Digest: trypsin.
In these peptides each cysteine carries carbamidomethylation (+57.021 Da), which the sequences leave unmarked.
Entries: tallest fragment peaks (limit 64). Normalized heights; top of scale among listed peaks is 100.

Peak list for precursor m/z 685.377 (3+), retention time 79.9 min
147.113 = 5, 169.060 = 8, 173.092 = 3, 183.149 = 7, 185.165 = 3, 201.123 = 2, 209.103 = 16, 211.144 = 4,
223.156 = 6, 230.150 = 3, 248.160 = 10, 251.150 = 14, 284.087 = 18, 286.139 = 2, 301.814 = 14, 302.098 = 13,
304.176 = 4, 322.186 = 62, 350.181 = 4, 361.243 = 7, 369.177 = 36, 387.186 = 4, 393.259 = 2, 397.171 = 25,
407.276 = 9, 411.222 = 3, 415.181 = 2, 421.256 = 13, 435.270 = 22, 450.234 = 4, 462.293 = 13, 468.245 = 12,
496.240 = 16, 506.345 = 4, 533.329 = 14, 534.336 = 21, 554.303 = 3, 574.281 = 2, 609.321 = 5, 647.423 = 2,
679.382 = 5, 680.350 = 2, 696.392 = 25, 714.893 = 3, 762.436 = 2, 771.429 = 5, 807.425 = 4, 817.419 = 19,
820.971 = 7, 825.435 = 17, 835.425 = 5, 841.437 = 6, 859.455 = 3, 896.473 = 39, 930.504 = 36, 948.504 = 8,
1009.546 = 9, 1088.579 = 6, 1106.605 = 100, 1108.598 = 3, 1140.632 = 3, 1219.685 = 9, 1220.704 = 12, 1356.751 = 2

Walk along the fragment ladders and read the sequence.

The precursor's neutral mass is 2053.109 Da, given m/z 685.377 and charge 3+.

The y ladder begins at 19.018 (water plus a proton) and is read from the C-terminus:
y1 147.113: +128.095 = K
y2 248.160: +101.047 = T
y3 361.243: +113.083 = L/I
y4 462.293: +101.050 = T
y5 533.329: +71.036 = A
y6 696.392: +163.063 = Y
y7 825.435: +129.043 = E
y8 896.473: +71.038 = A
y9 1009.546: +113.073 = L/I
y10 1106.605: +97.059 = P
y11 1219.685: +113.080 = L/I
y12 1356.751: +137.066 = H
Difference between MH+ and the last y ion: 697.37 = a stretch that the mass alone does not identify

b series, read from the N-terminus, starting from a proton (1.007):
b? 302.098: +301.091 = a mass that would fit D + W
b? 415.181: +113.083 = L/I
b? 835.425: +420.244 = a stretch that the mass alone does not identify
b? 948.504: +113.079 = L/I

Across the two ladders, b 415.181 to the complement of y 1356.751: 283.19 = a stretch that the mass alone does not identify

These steps get as far as [301.091]L[283.19]HLPLAEYATLTK, leaving the gaps open. I and L are not distinguished.

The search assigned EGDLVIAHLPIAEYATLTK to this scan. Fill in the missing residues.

Gap 301.091 -> EGD (301.091)
Gap 283.19 -> VIA (283.190)
The whole peptide comes to 2053.110 Da, against 2053.109 measured.

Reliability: 99%
Assignments: y1 = 147.113; b2-H2O = 169.060; int(AT) = 173.092; int(LP-CO) = 183.149; int(AH) = 209.103; int(LP) = 211.144; int(HL-CO) = 223.156; y2-H2O = 230.150; y2 = 248.160; int(HL) = 251.150; b3-H2O = 284.087; int(GDL) = 286.139; b3 = 302.098; int(IAH) = 322.186; y3 = 361.243; a4 = 387.186; b4-H2O = 397.171; int(PIAE) = 411.222; b4 = 415.181; int(VIAH) = 421.256; int(IAHL) = 435.270; y4 = 462.293; b5-H2O = 496.240; y5 = 533.329; b6-H2O = 609.321; parent-H2O(3+) = 679.382; y6 = 696.392; y14-NH3(2+) = 762.436; y7-H2O = 807.425; b8-H2O = 817.419; y7 = 825.435; b8 = 835.425; y8 = 896.473; b9-H2O = 930.504; b9 = 948.504; y9 = 1009.546; y10 = 1106.605; b11-H2O = 1140.632; y11 = 1219.685; y12 = 1356.751